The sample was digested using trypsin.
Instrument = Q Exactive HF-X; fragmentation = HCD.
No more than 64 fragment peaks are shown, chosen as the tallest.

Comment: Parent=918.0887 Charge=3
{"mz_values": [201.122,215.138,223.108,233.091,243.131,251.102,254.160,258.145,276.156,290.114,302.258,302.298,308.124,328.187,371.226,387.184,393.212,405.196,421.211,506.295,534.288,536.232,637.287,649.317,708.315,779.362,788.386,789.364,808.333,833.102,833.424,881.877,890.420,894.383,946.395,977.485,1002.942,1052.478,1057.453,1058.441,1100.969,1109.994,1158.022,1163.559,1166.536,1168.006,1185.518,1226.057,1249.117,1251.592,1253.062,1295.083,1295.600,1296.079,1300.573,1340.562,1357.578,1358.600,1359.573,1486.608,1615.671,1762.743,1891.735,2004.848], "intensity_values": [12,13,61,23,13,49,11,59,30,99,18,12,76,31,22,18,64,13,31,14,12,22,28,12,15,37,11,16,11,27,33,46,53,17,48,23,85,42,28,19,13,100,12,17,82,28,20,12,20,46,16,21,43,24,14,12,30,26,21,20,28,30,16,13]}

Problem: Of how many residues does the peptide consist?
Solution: 24 residues long.

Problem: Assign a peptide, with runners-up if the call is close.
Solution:
1. YSGLLDVLEFEEGDKYDAATMEEK (near certain, 99%)

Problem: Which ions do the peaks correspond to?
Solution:
int. LE-CO	215.138
a2+	223.108
b2-H2O+	233.091
int. LE	243.131
b2+	251.102
y2-H2O+	258.145
y2+	276.156
b3-H2O+	290.114
b3+	308.124
int. LDV	328.187
int. SGLL	371.226
y3-H2O+	387.184
a4+	393.212
y3+	405.196
b4+	421.211
a5+	506.295
b5+	534.288
y4+	536.232
y5+	637.287
b6+	649.317
y6+	708.315
y7+	779.362
y14++	808.333
y15++	881.877
y8+	894.383
y16++	946.395
y17++	1002.942
y18++	1052.478
y9+	1057.453
y19-H2O++	1100.969
y19++	1109.994
y20-NH3++	1158.022
y20++	1166.536
y22++	1251.592
y23++	1295.083
y11+	1300.573
y12-NH3+	1340.562
y12+	1357.578
y13+	1486.608
y14+	1615.671
y15+	1762.743
y17+	2004.848

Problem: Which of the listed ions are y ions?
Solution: y2, y3, y4, y5, y6, y7, y8, y9, y11, y12, y13, y14, y15, y16, y17, y18, y19, y20, y22 and y23.